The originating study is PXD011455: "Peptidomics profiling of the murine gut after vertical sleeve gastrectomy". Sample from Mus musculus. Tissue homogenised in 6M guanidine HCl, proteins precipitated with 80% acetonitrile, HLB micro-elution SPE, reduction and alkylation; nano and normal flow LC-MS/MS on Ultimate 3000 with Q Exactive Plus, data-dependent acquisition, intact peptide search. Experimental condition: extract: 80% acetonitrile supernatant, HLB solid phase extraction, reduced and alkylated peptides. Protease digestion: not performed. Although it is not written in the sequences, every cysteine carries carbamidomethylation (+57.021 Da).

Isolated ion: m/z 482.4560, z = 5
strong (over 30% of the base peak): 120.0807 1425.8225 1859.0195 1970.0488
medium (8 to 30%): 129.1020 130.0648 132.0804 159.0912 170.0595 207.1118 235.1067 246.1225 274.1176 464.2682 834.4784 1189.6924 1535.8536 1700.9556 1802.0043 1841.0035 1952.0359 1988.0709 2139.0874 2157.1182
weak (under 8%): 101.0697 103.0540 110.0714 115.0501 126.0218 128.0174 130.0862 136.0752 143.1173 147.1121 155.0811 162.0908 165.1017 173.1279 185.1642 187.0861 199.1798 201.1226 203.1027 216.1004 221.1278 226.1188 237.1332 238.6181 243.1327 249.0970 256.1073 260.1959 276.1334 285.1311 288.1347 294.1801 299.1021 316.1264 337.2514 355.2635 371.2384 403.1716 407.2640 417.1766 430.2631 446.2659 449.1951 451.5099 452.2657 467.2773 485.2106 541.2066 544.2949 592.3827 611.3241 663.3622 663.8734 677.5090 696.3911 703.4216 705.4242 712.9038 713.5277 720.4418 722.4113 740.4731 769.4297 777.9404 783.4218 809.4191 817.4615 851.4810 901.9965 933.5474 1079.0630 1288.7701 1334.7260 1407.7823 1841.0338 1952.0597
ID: FSWEGTFQHVGKAVNQGKIFK (0.99)
Calculated mass: 2407.2437 Da
Mass error: -0.0 ppm
Matched intensity: 69%
Bond coverage: 15 of 20
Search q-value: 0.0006
Protein match: Elongation factor 1-gamma (Eef1g, Q9D8N0)
Protein positions: 417-437
Observed mass: 2407.244 Da
Residues the ladder does not order: F1-S2, F7-Q8, G11-A13, G17-K18
Fragment ions: Imm-Q 101.0697 | Imm-H 110.0714 | Imm-F 120.0807 | y1-18 129.1020 | y1-17 130.0862 | y1 147.1121 | Imm-W 159.0912 | a2 207.1118 | b2 235.1067 | internal-HV 237.1332 | internal-SW-28 246.1225 | internal-SW-18 256.1073 | internal-SW 274.1176 | internal-FQ 276.1334 | internal-WE-28 288.1347 | y2 294.1801 | internal-WE 316.1264 | b3-18 403.1716 | y3 407.2640 | y12(3+) 430.2631 | y8(2+) 467.2773 | y5 592.3827 | y18(3+) 663.3622 | y6 720.4418 | y7-17 817.4615 | y7 834.4784 | y8 933.5474 | y19-17(2+) 1079.0630 | y11 1189.6924 | y12 1288.7701 | y13 1425.8225 | y15 1700.9556 | y16 1802.0043 | y17-18 1841.0035 | y17 1859.0195 | y18-18 1970.0488 | y18 1988.0709 | y19-17 2157.1182